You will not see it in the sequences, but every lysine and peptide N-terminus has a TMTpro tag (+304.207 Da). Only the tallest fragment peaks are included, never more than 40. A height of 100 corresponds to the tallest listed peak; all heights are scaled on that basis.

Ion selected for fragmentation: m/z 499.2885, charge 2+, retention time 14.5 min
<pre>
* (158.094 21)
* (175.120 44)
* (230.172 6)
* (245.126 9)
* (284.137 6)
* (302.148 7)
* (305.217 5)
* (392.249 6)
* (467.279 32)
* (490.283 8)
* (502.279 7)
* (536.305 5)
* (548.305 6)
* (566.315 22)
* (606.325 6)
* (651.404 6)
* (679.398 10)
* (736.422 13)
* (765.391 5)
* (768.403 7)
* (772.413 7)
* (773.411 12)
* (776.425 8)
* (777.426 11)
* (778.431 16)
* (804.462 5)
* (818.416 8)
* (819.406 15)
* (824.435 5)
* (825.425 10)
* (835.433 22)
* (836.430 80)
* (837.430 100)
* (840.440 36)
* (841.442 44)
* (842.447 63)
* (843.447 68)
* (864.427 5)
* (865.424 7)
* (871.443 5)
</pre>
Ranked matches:
1. SSSLGSR [99%]
Modified residues: only the fixed ones
Error: +10.0 ppm
Bonds covered: 5 of 6
Protein match: Serine/threonine-protein kinase MRCK beta (Cdc42bpb, Q7TT50)
Peak assignments: 175.12 [y1]; 566.32 [b3]; 158.09 [y1-NH3]; 736.42 [b5]; 679.40 [b4]; 245.13 [y2-NH3]; 490.28 [prec-H2O^2]; 302.15 [y3-NH3]; 606.33 [y6]; 548.31 [b3-H2O]; 651.40 [a4]; 392.25 [b1]; 305.22 [cleaved tag]

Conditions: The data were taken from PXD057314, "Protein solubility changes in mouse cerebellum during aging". organism=Mus musculus. Sample conditions: run type: fraction series; material: cerebellum; fraction: 54. The digest was prepared with trypsin. Setup: Orbitrap Exploris 480, HCD.